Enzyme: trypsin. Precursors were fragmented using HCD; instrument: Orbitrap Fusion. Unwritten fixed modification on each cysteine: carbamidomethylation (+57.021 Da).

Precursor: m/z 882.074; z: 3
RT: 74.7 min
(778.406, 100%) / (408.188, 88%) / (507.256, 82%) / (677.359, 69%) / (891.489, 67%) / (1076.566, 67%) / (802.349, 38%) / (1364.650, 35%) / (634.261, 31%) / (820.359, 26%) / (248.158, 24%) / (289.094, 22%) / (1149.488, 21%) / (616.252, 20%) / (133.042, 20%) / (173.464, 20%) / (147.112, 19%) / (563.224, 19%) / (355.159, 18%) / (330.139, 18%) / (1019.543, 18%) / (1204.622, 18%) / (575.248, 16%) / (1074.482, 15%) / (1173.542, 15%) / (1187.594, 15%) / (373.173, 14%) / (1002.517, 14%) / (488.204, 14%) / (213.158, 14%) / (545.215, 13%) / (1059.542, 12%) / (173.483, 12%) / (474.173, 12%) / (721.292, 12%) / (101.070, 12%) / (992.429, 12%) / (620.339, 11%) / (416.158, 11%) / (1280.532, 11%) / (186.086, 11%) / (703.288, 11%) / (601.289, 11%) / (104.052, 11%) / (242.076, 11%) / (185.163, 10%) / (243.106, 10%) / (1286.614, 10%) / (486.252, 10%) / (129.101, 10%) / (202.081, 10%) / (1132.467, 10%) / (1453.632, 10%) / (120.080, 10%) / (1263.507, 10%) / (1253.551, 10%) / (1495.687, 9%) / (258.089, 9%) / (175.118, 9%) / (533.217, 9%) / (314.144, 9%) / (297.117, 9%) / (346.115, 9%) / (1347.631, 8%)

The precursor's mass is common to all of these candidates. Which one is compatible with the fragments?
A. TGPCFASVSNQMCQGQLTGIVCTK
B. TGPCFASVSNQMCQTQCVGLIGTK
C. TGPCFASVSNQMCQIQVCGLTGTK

A

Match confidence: 99%
Fragment matches:
101.070  Imm-Q
104.052  Imm-M
120.080  Imm-F
129.101  y1-H2O
133.042  Imm-C(cam)
147.112  y1
185.163  int. IV-CO
186.086  int. QG
202.081  int. SN
213.158  int. IV
243.106  int. NQ
248.158  y2
258.089  int. PC
289.094  int. CQ
314.144  int. QGQ
330.139  int. SNQ
346.115  int. CQG
408.188  y3
416.158  b4
474.173  int. CQGQ
507.256  y4
545.215  b5-H2O
563.224  b5
616.252  b6-H2O
620.339  y5
634.261  b6
677.359  y6
721.292  b7
778.406  y7
802.349  b8-H2O
820.359  b8
891.489  y8
1002.517  y9-NH3
1019.543  y9
1059.542  y10-NH3
1076.566  y10
1132.467  b11-NH3
1149.488  b11
1187.594  y11-NH3
1204.622  y11
1263.507  b12-NH3
1280.532  b12
1347.631  y12-NH3
1364.650  y12
1495.687  y13